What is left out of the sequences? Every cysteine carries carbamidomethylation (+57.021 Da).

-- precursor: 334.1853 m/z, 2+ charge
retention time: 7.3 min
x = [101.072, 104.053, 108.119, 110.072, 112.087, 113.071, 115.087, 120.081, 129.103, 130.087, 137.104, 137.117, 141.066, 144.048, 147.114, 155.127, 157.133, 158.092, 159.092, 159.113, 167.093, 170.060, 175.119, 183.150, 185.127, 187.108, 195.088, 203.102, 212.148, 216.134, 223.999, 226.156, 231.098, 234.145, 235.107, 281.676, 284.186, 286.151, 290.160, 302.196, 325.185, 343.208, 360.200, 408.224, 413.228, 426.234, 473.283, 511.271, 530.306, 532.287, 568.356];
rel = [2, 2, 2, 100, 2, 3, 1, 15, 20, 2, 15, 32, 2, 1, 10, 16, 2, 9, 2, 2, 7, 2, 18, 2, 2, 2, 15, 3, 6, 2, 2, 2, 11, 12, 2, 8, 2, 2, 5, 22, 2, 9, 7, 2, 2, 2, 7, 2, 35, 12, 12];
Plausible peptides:
* HGLGGAR (prob. 95%)
Mods: none; Elemental formula: C27H46N12O8; Monoisotopic mass: 666.3562 Da; Mass error: -0.2 ppm; Intensity explained: 45%; Bond coverage: 4 of 6; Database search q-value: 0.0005; Protein's organism: Homo sapiens; Residues the ladder does not order: G4-A6
Peak annotations:
175.119  y1
360.200  y4
473.283  y5
530.306  y6
195.088  b2
158.092  y1-NH3
286.151  y3-NH3
290.160  b3-H2O
167.093  a2
110.072  imm(H)
112.087  imm(R-NH3)

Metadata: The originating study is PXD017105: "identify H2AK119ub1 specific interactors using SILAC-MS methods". The material is from Homo sapiens. Conditions of this sample: strain: HEK293T; material: nuclear extract pull-down; extract: mononucleosome pull-down, in-gel digest; bait: H2AK119ub1 mononucleosome and unmodified H2A mononucleosome mixed. Enzyme used for proteolysis: trypsin. Peptides were fragmented with HCD and the spectra were recorded on Q Exactive.